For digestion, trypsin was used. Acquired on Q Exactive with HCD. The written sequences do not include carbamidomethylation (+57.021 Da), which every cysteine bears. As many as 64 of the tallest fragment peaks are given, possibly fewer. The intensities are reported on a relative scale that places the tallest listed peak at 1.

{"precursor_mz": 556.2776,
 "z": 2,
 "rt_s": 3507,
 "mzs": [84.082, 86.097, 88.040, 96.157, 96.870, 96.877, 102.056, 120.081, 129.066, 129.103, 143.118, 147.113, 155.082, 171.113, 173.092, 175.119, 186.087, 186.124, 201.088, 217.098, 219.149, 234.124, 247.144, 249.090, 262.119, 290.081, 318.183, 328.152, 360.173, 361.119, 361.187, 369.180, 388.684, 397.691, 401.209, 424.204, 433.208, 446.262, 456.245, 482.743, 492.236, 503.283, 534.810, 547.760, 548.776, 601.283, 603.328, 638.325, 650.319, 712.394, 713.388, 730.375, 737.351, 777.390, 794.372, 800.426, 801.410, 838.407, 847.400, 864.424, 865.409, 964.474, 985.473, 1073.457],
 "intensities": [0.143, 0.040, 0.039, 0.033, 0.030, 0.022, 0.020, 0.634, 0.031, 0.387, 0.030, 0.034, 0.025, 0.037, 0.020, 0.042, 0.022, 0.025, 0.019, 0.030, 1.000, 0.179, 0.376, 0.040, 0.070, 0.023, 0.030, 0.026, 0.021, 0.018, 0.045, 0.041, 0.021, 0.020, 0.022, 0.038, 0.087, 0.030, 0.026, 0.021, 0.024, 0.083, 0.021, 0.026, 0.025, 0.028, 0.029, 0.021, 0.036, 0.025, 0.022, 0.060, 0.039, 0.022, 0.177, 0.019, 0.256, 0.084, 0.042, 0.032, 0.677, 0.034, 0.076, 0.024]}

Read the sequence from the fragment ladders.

The precursor is at m/z 556.2776, its charge is 2+, and its neutral mass is 1110.541 Da.

The y ladder begins at 19.018 (water plus a proton) and is read from the C-terminus:
y1 147.113: +128.095 = K
y 446.262: +299.149 = tentatively L/I + W, order unknown
y 503.283: +57.021 = G
y 650.319: +147.036 = M(+15.99)
y 737.351: +87.032 = S
y 794.372: +57.021 = G
y 865.409: +71.037 = A
y 964.474: +99.065 = V
MH+ exceeds the last y ion by 147.07, corresponding to F

From the N-terminus, the b series, with one proton (1.007) as its origin:
b2 247.144: +246.137 = tentatively F + V, order unknown
b3 318.183: +71.039 = A

Together the steps give FVAGSM[Oxidation]G[299.149]K, with each open stretch written as its mass.

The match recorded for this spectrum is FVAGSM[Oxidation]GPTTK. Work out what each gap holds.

299.149: PTT, 299.148 by calculation
Calculated mass 1110.538 Da; observed 1110.541 Da.

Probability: 99%
Peaks accounted for: [(219.149, "a2"), (865.409, "y9"), (120.081, "imm(F)"), (129.103, "y1-H2O"), (247.144, "b2"), (801.410, "y9-CH4SO"), (794.372, "y8"), (84.082, "imm(K-NH3)"), (433.208, "y9++"), (503.283, "y5"), (730.375, "y8-CH4SO"), (847.400, "y9-H2O"), (369.180, "y7++"), (737.351, "y7"), (424.204, "y9-H2O++"), (171.113, "internal VA"), (650.319, "y6"), (964.474, "y10"), (147.113, "y1"), (129.066, "internal AG"), (318.183, "b3"), (143.118, "internal VA-CO"), (446.262, "y4"), (547.760, "p-NH3++"), (155.082, "internal GP"), (401.209, "y9-CH4SO++"), (388.684, "y8-H2O++"), (482.743, "y10++"), (360.173, "y7-H2O++"), (397.691, "y8++")]